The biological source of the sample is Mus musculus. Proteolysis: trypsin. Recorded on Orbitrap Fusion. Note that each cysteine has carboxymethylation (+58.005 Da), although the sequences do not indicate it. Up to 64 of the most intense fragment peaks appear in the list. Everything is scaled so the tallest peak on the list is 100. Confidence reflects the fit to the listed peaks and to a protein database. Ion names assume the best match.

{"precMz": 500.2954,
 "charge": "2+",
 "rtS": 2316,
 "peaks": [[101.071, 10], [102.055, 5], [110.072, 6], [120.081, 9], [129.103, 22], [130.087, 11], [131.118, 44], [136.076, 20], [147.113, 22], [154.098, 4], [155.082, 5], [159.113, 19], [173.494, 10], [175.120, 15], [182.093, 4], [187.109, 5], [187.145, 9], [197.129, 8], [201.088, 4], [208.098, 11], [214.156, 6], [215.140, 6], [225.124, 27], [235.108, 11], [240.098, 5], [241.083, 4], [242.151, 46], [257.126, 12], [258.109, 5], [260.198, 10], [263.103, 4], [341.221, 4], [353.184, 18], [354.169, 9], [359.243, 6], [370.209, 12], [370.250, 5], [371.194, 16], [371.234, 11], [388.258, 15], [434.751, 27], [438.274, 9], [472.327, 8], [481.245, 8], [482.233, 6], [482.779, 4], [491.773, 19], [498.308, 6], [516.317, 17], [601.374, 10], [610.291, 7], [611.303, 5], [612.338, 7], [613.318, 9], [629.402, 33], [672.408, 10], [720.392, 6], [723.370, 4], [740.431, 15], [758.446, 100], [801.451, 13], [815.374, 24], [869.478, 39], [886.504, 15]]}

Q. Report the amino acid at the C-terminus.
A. K, lysine.

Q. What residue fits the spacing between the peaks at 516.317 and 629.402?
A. The match is leucine or isoleucine (L/I): gap 113.085, residue mass 113.084.

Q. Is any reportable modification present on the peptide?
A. No, there is none to report.

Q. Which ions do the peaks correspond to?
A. 758.45 [y(6)] | 242.15 [b(2)] | 869.48 [y(7)-NH3] | 629.40 [y(5)] | 225.12 [b(2)-NH3] | 434.75 [y(7)-H2O++] | 129.10 [y(1)-H2O] | 147.11 [y(1)] | 353.18 [b(3)-H2O] | 516.32 [y(4)] | 371.19 [b(3)] | 886.50 [y(7)] | 740.43 [y(6)-H2O] | 388.26 [y(3)] | 370.21 [internal LQQ] | 257.13 [internal QQ] | 371.23 [y(3)-NH3] | 130.09 [y(1)-NH3] | 260.20 [y(2)] | 101.07 [imm Q] | 354.17 [b(3)-NH3] | 612.34 [b(5)] | 498.31 [y(4)-H2O] | 214.16 [a(2)] | 240.10 [internal QE-H2O] | 258.11 [internal QE] | 102.06 [imm E] | 723.37 [b(6)-NH3]

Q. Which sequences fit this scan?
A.
1) LQELQQLK (0.99)

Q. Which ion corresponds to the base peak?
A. m/z 758.446 is identified as y(6), representing the last 6 residues (ELQQLK), charge 1+.